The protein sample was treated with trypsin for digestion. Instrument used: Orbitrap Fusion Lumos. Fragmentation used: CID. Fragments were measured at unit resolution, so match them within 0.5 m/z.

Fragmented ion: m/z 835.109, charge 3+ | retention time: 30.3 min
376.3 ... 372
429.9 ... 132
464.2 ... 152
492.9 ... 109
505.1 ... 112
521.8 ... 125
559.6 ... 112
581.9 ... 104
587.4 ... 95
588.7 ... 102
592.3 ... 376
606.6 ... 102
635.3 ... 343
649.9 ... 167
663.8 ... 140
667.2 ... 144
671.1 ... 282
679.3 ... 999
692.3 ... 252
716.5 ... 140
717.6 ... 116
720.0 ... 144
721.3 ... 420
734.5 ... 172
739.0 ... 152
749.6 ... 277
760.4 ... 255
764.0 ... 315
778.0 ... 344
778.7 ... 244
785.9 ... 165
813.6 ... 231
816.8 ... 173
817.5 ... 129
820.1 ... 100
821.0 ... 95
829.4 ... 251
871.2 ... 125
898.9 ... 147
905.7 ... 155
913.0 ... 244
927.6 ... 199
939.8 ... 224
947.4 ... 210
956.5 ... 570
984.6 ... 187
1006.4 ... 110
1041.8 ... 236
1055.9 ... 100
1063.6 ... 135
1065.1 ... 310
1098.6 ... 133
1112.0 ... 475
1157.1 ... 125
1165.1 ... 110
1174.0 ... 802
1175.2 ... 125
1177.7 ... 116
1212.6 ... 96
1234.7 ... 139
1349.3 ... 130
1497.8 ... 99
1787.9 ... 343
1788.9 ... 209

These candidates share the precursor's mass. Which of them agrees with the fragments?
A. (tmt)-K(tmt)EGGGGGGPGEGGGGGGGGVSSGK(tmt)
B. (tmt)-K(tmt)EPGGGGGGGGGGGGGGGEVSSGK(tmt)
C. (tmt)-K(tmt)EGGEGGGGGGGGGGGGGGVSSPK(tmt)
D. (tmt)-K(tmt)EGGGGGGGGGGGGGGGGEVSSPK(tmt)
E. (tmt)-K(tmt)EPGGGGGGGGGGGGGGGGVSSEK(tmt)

E, which is (tmt)-K(tmt)EPGGGGGGGGGGGGGGGGVSSEK(tmt). How many b and y ions match? 11 for A, 27 for B, 4 for C, 5 for D and 33 for E.

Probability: 99%
What each peak is:
m/z 376.3: y1
m/z 592.3: y3
m/z 679.3: y4
m/z 778.7: y5
m/z 1006.4: y9
m/z 1063.6: y10
m/z 1177.7: y12
m/z 1234.7: y13
m/z 1787.9: y22
m/z 587.4: b1
m/z 716.5: b2
m/z 813.6: b3
m/z 927.6: b5
m/z 984.6: b6
m/z 492.9: b6(2+)
m/z 1041.8: b7
m/z 521.8: b7(2+)
m/z 1098.6: b8
m/z 1212.6: b10
m/z 635.3: b11(2+)
m/z 663.8: b12(2+)
m/z 692.3: b13(2+)
m/z 721.3: b14(2+)
m/z 1497.8: b15
m/z 749.6: b15(2+)
m/z 778.0: b16(2+)
m/z 913.0: b20(2+)
m/z 956.5: b21(2+)
m/z 559.6: a1
m/z 760.4: y18(2+) or y5-H2O
m/z 817.5: y20(2+) or y6-H2O
m/z 829.4: p-H2O(3+)
m/z 1788.9: y22 M+1